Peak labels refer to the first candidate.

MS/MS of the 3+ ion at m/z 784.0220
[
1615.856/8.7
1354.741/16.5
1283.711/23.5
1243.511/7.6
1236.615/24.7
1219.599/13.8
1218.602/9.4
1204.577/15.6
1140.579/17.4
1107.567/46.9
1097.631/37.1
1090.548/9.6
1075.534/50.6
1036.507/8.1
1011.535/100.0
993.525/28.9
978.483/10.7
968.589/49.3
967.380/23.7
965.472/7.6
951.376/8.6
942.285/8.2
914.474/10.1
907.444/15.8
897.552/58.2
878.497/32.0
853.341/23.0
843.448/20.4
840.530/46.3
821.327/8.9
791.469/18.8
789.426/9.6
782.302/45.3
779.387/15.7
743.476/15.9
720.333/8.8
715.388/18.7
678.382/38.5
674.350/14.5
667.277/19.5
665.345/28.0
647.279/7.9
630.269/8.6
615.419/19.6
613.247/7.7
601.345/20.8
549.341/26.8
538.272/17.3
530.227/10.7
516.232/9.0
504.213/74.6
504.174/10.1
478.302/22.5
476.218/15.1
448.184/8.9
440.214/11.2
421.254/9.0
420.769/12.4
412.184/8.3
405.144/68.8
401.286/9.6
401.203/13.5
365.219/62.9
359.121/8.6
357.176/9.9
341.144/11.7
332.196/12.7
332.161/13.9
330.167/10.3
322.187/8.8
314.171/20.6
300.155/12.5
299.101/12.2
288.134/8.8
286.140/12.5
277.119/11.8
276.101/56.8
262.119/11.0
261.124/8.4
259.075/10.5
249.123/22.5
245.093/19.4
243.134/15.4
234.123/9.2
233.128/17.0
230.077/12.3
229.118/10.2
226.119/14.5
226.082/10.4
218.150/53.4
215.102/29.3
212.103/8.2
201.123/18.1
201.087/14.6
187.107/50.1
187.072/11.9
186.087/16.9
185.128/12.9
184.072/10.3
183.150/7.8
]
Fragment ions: 218.15 [y2+ +AK]; 365.22 [y3+ +F]; 478.30 [y4+ +L]; 549.34 [y5+ +A]; 678.38 [y6+ +E]; 791.47 [y7+ +L]; 878.50 [y8+ +S]; 993.53 [y9+ +D]; 1107.57 [y10+ +N]; 1236.62 [y11+ +E]; 276.10 [b2+ +M[Oxidation]Q]; 405.14 [b3+ +E]; 504.21 [b4+ +V]; 667.28 [b5+ +Y]; 782.30 [b6+ +D]; 853.34 [b7+ +A]; 967.38 [b8+ +N]; 201.12 [y2-NH3+]; 1090.55 [y10-NH3+]; 1218.60 [y11-H2O+]; 212.10 [b2-CH4SO+]; 259.08 [b2-NH3+]; 341.14 [b3-CH4SO+]; 440.21 [b4-CH4SO+]; 476.22 [a4+]; 314.17 [int. LEA]; 330.17 [int. SLE]; 332.20 [int. ALF]; 357.18 [int. QEV]; 359.12 [int. END]; 401.20 [int. SLEA]; 448.18 [int. DANF]; 1219.60 [y11-H2O+ M+1]
Top candidate: M[Oxidation]QEVYDANFENDSLEALFAK
Match confidence: confident
Chemical formula: C103H152N24O37S
Theoretical neutral mass: 2349.0471 Da
Error: -1.2 ppm
Explained intensity: 42%
Backbone bonds with an ion: 17 of 19
Observed mass: 2349.044 Da
Stretches of unproven order: M1-Q2, A19-K20

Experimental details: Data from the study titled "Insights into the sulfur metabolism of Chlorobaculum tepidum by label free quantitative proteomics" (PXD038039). Source species: Chlorobaculum tepidum TLS. Experimental condition: material: whole cell lysate; time: 40 hours post incubation. The proteins had been digested by trypsin. Fragmentation type: HCD.